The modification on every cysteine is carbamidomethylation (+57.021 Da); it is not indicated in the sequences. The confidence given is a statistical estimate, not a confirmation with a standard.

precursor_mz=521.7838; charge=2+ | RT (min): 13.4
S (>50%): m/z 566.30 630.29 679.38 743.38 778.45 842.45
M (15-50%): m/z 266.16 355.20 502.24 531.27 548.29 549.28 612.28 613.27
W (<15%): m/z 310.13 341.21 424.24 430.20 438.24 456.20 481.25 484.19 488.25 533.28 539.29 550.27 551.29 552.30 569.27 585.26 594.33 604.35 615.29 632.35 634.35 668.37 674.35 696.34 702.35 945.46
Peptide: SLVIQM[Oxidation]AHK
How sure: very high, 99%
Intensity explained: 66%
Cleavages seen: 5 of 8
Fragment matches: y3 355.20 | y4 502.24 | y5 630.29 | y6 743.38 | y7 842.45 | y2-H2O 266.16 | y4-CH4SO 438.24 | y5-CH4SO 566.30 | y5-NH3 613.27 | y6-CH4SO 679.38 | y7-CH4SO 778.45 | int(QM[Oxidation]AH) 484.19 | int(VIQM[Oxidation]) 488.25

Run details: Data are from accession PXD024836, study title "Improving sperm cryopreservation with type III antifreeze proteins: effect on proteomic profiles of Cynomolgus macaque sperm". Recorded for this sample: organism: Macaca fascicularis; material: sperm. Digested with trypsin. Instrument used: timsTOF Pro.